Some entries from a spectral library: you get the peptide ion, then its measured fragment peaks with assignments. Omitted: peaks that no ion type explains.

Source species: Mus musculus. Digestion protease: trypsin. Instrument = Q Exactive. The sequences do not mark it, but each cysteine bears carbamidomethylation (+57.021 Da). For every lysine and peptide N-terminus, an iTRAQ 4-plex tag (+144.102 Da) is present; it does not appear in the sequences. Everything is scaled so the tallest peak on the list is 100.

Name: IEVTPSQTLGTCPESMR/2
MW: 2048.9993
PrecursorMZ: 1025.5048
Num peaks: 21
112.087 10 imm R-NH3
145.108 73 intact tag
158.092 20 y1-NH3
175.119 100 y1
230.199 19 a1
258.194 41 b1
306.158 16 y2
314.135 12 internal PES
359.240 28 a2
376.166 11 y3-NH3
387.235 99 b2
393.189 22 y3
458.310 39 a3
486.304 46 b3
569.344 26 b4-H2O
587.351 12 b4
602.261 21 y5-NH3
619.283 17 y5
937.392 14 y8
1151.517 23 y10
1463.665 45 y13
Certainty: 0.99

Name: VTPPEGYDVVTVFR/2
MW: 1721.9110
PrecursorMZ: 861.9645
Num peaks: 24
120.081 40 imm F
136.075 29 imm Y
145.108 72 intact tag
158.092 20 y1-NH3
175.119 100 y1
216.181 17 a1
244.180 13 b1
305.162 9 y2-NH3
322.188 12 y2
522.305 23 y4
562.215 14 internal PEGYD
621.373 19 y5
641.327 13 y11++
659.267 27 internal PPEGYD
668.376 16 b5
689.854 13 y12++
690.354 17 y12++ 13C
720.438 85 y6
835.469 22 y7
1055.554 56 y9
1184.596 23 y10
1281.648 50 y11
1361.670 11 y12-NH3
1378.703 69 y12
Certainty: 0.99

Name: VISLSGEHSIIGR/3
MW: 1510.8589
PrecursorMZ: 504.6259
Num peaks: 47
102.055 7 imm E
110.071 81 imm H
145.108 44 intact tag
158.092 12 y1-NH3
173.129 17 internal IS-CO
175.119 32 y1
201.124 14 internal IS
215.114 12 y2-NH3
216.182 11 a1
225.098 8 internal HS
232.140 15 y2
244.177 20 b1
328.199 12 y3-NH3
332.699 9 y6-H2O++
338.181 4 internal HSI
341.703 20 y6++
345.224 24 y3
357.262 15 b2
397.219 4 y7-H2O++
426.283 24 b3-H2O
444.293 31 b3
458.308 35 y4
469.245 5 y9-H2O++
475.262 4 b8-H2O++
478.254 10 y9++
484.270 14 b8++
498.624 5 parent-H2O+++
518.782 8 b9-H2O++
527.330 5 y5-H2O
527.785 9 b9++
539.367 23 b4-H2O
545.340 100 y5
557.380 8 b4
578.312 4 y11++
626.399 10 b5-H2O
644.407 10 b5
682.400 31 y6
683.420 13 b6-H2O
701.432 10 b6
802.479 5 a7
830.475 14 b7
868.463 11 y8
937.486 8 y9-H2O
955.495 19 y9
1068.581 4 y10
1137.608 3 y11-H2O
1155.610 13 y11
Certainty: 0.99

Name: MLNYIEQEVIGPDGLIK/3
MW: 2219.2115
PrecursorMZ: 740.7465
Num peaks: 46
101.071 4 imm Q
102.055 8 imm E
127.087 5 internal GP-CO
136.076 9 imm Y
145.109 8 intact tag
155.081 4 internal GP
171.113 4 internal IG
213.087 8 internal PD
228.135 3 internal LN
230.113 4 internal EQ-CO
240.098 20 internal EQ-H2O
243.134 3 internal IE
248.155 2 a1
258.108 21 internal EQ
270.108 17 internal GPD
276.150 8 b1
291.214 60 y1
327.130 4 internal GPDG
369.140 6 internal EQE-H2O
383.192 8 internal IGPD
387.150 4 internal EQE
389.230 8 b2
393.745 8 y6++
404.299 51 y2
422.255 3 y7++
475.282 4 a3
503.277 46 b3
517.383 7 y3
574.404 44 y4
638.345 27 a4
666.340 100 b4
689.431 15 y5
751.429 5 a5
762.399 2 b5-NH3
779.424 53 b5
786.487 32 y6
825.496 4 y7-H2O
843.506 48 y7
908.467 42 b6
956.590 20 y8
1036.525 18 b7
1055.652 3 y9
1137.569 3 a8
1148.541 2 b8-NH3
1165.568 27 b8
1264.637 4 b9
Certainty: 0.99

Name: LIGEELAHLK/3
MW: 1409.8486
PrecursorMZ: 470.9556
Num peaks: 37
102.055 8 imm E
110.071 58 imm H
145.109 29 intact tag
171.113 2 internal IG
181.109 4 internal AH-CO
187.071 6 internal GE
209.104 12 internal AH
223.156 8 internal HL-CO
230.198 8 a1
251.151 8 internal HL
258.193 17 b1
271.183 50 y3++
291.215 85 y1
306.702 7 y4++
316.114 6 internal GEE
322.188 3 internal LAH
363.244 2 y5++
371.278 15 b2
404.299 100 y2
418.759 2 y6-H2O++
428.300 14 b3
429.198 4 internal IGEE
504.287 2 b8++
520.797 4 y8++
529.348 6 a4
541.359 36 y3
557.342 42 b4
577.340 3 y9++
612.396 17 y4
658.390 9 a5
686.385 76 b5
725.481 5 y5
771.476 4 a6
799.469 24 b6
854.523 2 y6
870.506 11 b7
1040.589 6 y8
Certainty: 0.99